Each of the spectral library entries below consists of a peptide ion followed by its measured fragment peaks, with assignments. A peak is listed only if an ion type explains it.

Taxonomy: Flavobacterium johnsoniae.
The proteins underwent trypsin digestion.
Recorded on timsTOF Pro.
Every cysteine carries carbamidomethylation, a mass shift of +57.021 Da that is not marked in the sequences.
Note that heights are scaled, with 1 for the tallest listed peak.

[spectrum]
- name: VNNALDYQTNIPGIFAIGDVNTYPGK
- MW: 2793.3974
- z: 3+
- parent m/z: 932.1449
MZ  Abundance  ion
268.17  0.068  IPG internal
301.19  0.580  y3
328.16  0.196  b3
399.20  0.141  b4
414.20  0.124  NALD internal
415.24  0.196  PGIF internal
464.25  0.090  y4
486.27  0.154  PGIFA internal
512.28  0.198  b5
532.28  0.071  y10²⁺
627.32  0.232  b6
679.34  0.173  y6
772.35  0.122  b7-H2O
778.40  0.105  y7
790.37  0.164  b7
893.43  0.278  y8
901.41  0.097  b8-NH3
918.43  0.152  b8
950.46  0.865  y9
1063.54  0.556  y10
1115.50  0.090  b10-H2O
1133.52  0.320  b10
1134.58  0.232  y11
1229.56  0.071  b11-NH3
1246.61  0.391  b11
1281.65  0.175  y12
1400.67  0.164  b13
1548.81  1.000  y15
1660.84  0.179  b15
1731.88  0.147  b16
Assignment confidence: 0.99

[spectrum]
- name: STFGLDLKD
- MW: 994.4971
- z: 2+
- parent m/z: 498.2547
MZ  Abundance  ion
262.14  0.266  y2
286.14  0.143  GLD internal
375.23  0.186  y3
433.21  0.405  FGLD internal
454.74  0.195  y8²⁺
490.25  0.347  y4
603.34  0.287  y5
660.36  0.759  y6
807.43  1.000  y7
908.48  0.095  y8
Assignment confidence: 0.99

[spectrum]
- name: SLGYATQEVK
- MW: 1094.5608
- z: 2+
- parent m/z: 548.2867
MZ  Abundance  ion
246.18  0.044  y2
258.14  0.060  b3
338.19  0.060  y6²⁺
375.23  0.025  y3
393.18  0.050  GYAT internal
485.27  0.062  y4-H2O
503.28  0.026  y4
539.28  0.050  precursor-H2O²⁺
604.33  0.214  y5
675.37  0.427  y6
820.42  0.034  y7-H2O
838.43  0.038  y7
895.45  1.000  y8
Assignment confidence: 0.99

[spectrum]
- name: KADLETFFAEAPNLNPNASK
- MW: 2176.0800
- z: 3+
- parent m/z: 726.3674
MZ  Abundance  ion
420.23  0.021  y8-H2O²⁺
420.71  0.017  y8-NH3²⁺
498.26  0.027  y5-H2O
512.27  0.135  b9²⁺
516.28  0.111  y5
557.29  0.034  b5
568.26  0.021  b10-NH3²⁺
569.28  0.022  y11-NH3²⁺
576.78  0.104  b10²⁺
577.80  0.018  y11²⁺
604.80  0.024  y12-NH3²⁺
612.30  0.042  b11²⁺
630.31  0.071  y6
658.34  0.020  b6
686.84  0.019  y13²⁺
743.42  0.023  y7
805.41  0.134  b7
937.48  0.046  y9-NH3
952.48  0.084  b8
954.50  1.000  y9
1023.52  0.053  b9
1025.53  0.217  y10
1152.55  0.156  b10
1154.58  0.026  y11
1205.59  0.042  b11-H2O
1223.60  0.057  b11
Assignment confidence: 0.99